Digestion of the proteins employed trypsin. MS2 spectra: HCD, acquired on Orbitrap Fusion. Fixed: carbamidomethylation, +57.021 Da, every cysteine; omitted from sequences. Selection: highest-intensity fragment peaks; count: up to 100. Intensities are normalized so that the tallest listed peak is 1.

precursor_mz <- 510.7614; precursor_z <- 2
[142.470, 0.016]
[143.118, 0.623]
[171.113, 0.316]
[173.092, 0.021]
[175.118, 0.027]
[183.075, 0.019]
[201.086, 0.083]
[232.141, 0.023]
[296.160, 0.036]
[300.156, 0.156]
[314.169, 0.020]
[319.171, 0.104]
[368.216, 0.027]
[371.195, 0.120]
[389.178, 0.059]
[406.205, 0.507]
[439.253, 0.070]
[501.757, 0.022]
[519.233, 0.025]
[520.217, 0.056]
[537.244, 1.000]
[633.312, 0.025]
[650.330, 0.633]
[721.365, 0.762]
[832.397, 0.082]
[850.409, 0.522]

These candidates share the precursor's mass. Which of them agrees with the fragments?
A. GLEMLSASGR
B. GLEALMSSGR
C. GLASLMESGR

B, that is, GLEALMSSGR. How many b and y ions match? 7 for A, 11 for B and 5 for C.

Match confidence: 0.99
Fragment assignments: a2 = 143.118; b2 = 171.113; int. EA-28 = 173.092; y1 = 175.118; int. EA-18 = 183.075; int. EA = 201.086; y2 = 232.141; int. LEA-18 = 296.160; b3 = 300.156; int. LEA = 314.169; y3 = 319.171; b4 = 371.195; y4-17 = 389.178; y4 = 406.205; p-18^2+ = 501.757; y5-18 = 519.233; y5-17 = 520.217; y5 = 537.244; y6 = 650.330; y7 = 721.365; y8-18 = 832.397; y8 = 850.409